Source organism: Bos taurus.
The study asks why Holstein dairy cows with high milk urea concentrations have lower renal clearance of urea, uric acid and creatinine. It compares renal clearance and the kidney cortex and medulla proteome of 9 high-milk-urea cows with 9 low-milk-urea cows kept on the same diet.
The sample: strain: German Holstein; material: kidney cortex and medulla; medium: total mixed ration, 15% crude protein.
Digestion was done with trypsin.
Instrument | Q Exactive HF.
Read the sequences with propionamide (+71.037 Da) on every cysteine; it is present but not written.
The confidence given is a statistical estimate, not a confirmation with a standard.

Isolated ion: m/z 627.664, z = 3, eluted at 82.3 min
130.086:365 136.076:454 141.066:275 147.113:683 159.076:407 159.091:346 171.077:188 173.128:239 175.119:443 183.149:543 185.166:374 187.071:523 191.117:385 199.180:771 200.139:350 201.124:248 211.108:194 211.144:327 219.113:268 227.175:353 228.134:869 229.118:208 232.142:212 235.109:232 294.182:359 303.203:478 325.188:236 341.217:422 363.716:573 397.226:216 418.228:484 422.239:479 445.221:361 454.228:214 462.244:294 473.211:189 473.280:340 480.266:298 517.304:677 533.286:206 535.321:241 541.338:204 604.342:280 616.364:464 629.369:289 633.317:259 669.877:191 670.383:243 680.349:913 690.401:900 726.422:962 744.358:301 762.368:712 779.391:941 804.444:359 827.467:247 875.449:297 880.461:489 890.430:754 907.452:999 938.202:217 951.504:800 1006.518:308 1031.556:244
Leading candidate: LGFSEVELVQM[+31.9898]VVDGVK
Assignment confidence: fairly high
Not ruled out: none
Source protein: Creatine kinase B-type (CKB, Q5EA61)
Residues: 342-358
Protein's organism: Bos taurus
Observed mass: 1879.970 Da
Matched peaks: y1 (147.113), y3 (303.203), y4 (418.228), y5 (517.304), y6 (616.364), y7 (779.391), y8 (907.452), y8²⁺ (454.228), y9 (1006.518), b6 (633.317), b7 (762.368), b8 (875.449), y1-NH3 (130.086), y8-NH3 (890.430), y8-H2O²⁺ (445.221), b7-H2O (744.358), int. LVQ (341.217)